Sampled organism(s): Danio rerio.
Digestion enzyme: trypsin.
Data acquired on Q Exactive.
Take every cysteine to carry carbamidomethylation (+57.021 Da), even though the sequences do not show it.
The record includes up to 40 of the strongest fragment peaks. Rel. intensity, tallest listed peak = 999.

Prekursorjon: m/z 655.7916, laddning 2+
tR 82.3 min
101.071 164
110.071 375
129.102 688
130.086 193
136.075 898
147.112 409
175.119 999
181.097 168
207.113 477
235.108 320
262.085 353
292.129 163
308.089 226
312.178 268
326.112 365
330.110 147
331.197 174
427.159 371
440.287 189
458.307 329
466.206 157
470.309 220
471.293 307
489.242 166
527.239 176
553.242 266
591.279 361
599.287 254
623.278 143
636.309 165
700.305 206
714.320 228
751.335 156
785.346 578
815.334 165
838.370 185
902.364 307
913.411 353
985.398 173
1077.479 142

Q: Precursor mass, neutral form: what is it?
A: Applying (m/z − 1.00728) × 2 yields 1309.569 Da.

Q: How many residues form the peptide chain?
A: It has 11 residues.

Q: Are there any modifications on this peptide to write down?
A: Negative.

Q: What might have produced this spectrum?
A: AYYQADSAEHR, 99%

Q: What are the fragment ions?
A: 175.119 = y(1) +R, 312.178 = y(2) +H, 599.287 = y(5) +SAE, 714.320 = y(6) +D, 785.346 = y(7) +A, 913.411 = y(8) +Q, 235.108 = b(2) +AY, 207.113 = a(2), 101.071 = Imm-Q, 110.071 = Imm-H, 136.075 = Imm-Y